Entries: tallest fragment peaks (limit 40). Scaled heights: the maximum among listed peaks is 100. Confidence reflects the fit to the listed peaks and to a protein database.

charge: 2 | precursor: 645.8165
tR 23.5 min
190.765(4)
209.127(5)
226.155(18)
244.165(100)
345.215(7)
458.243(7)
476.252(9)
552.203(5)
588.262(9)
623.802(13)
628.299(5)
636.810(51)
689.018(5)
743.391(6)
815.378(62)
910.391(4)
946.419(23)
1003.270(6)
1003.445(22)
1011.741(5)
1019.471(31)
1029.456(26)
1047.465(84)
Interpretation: FQGRPNDMTPK
Estimated confidence: probable
Formula: C55H87N17O17S
Theoretical neutral mass: 1289.6187 Da
Share of listed intensity explained: 82%
Backbone bonds with an ion: 3 of 10
Protein match: Holocytochrome c-type synthase (CTHT_0046440, G0S9M6)
Location: 227-237
Species: Chaetomium thermophilum
Observed mass: 1289.618 Da
Order not fixed by the main ion series: F1-D7, P10-K11
Peak assignments:
190.765(4) n/a
209.127(5) n/a
226.155(18) y2-H2O
244.165(100) y2
345.215(7) y3
458.243(7) y4-H2O
476.252(9) y4
552.203(5) n/a
588.262(9) n/a
623.802(13) n/a
628.299(5) n/a
636.810(51) prec-H2O 2+
689.018(5) n/a
743.391(6) n/a
815.378(62) b7
910.391(4) n/a
946.419(23) b8
1003.270(6) n/a
1003.445(22) n/a
1011.741(5) n/a
1019.471(31) a9
1029.456(26) b9-H2O
1047.465(84) b9

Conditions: Biological source: Thermochaetoides thermophila. Sample details: material: purified mitochondrial complex I. The proteins had been digested by trypsin. For these measurements the instrument was Orbitrap Fusion Lumos and fragmentation was done by HCD.